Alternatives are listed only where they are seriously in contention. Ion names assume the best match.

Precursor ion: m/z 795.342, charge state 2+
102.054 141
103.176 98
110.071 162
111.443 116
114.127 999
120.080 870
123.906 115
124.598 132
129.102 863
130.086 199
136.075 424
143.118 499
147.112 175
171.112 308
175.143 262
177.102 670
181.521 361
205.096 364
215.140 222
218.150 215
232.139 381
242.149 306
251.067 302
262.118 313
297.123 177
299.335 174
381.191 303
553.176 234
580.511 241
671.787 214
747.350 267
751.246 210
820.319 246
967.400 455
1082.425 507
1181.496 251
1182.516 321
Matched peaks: 147.112 -> y1; 218.150 -> y2; 820.319 -> y7; 967.400 -> y8; 1082.425 -> y9; 1181.496 -> y10; 205.096 -> b2; 262.118 -> b3; 129.102 -> y1-H2O; 130.086 -> y1-NH3; 177.102 -> a2; 102.054 -> immonium E; 120.080 -> immonium F
Peptide call: GFGFVDFNS[+27.9949]EEDAK (prob. 0.85)
Modifications: formylation on S9
Residues whose order the peaks leave open: G1-F2, N8-D12

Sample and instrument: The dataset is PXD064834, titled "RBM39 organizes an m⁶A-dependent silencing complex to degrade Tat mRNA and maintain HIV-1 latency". The specimen is from Homo sapiens. The study looks for host proteins that bind HIV-1 Tat RNA and help maintain latency. In latently infected J-Lat 10.6 cells, a biotinylated Tat-specific RNA probe was used for pull-down and compared with a control RNA probe. Bound proteins were identified by LC-MS/MS. RNA pull-down with biotinylated probes on streptavidin agarose from J-Lat 10.6 lysates; SDS-PAGE with silver staining; gel bands excised and digested in-gel; LC-MS/MS on an Orbitrap Fusion Lumos. Sample conditions: strain: J-Lat 10.6 (latently HIV-1-infected Jurkat); material: cell lysate; extract: RNA pull-down eluate. The protease here was trypsin. Tandem mass spectra were obtained on Orbitrap Fusion Lumos by means of HCD fragmentation.